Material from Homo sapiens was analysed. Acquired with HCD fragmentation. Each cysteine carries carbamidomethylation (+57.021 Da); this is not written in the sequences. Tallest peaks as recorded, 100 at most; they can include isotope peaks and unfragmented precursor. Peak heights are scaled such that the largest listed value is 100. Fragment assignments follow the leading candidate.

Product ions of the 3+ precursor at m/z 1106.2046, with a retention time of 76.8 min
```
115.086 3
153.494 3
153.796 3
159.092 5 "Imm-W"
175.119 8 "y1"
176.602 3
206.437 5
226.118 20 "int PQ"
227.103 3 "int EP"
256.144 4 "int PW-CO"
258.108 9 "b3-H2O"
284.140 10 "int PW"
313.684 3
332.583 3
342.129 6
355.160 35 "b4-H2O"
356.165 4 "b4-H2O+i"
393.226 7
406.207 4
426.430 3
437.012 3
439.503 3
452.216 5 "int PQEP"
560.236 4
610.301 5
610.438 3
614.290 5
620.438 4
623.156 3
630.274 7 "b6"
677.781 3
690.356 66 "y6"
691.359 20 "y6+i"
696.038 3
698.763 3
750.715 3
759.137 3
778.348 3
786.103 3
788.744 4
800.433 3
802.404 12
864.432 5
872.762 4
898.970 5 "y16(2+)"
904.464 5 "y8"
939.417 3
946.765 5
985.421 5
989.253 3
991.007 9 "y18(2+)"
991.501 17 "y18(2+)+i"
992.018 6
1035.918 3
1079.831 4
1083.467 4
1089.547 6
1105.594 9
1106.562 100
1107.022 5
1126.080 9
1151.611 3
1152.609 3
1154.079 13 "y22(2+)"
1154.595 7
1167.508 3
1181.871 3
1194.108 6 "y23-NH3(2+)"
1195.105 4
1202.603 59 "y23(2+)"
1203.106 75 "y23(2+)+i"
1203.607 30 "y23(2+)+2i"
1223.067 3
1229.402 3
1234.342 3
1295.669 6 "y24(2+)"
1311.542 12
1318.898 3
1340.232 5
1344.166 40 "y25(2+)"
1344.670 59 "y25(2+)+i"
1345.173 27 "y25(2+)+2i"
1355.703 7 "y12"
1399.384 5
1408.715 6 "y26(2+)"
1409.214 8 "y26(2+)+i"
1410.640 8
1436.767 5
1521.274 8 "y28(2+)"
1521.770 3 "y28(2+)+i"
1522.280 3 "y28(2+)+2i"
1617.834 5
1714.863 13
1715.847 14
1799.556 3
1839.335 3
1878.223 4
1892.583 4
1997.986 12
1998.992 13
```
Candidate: SSTPQEPWPGPTAPSPTSRPPWAVDPAFAER
Est. probability: 0.90
Alternative assignments: none close
Mass error: -0.9 ppm | Bond coverage: 12 of 30 | Protein match: PDZ and LIM domain protein 7 (PDLIM7, Q9NR12) | Location: 203-233 | Precursor neutral mass: 3315.592 Da | Order taken from the database: S1-T3, P4-Q5, G10-A13, P14-S15, P16-R19, P20-A23, V24-D25, P26-E30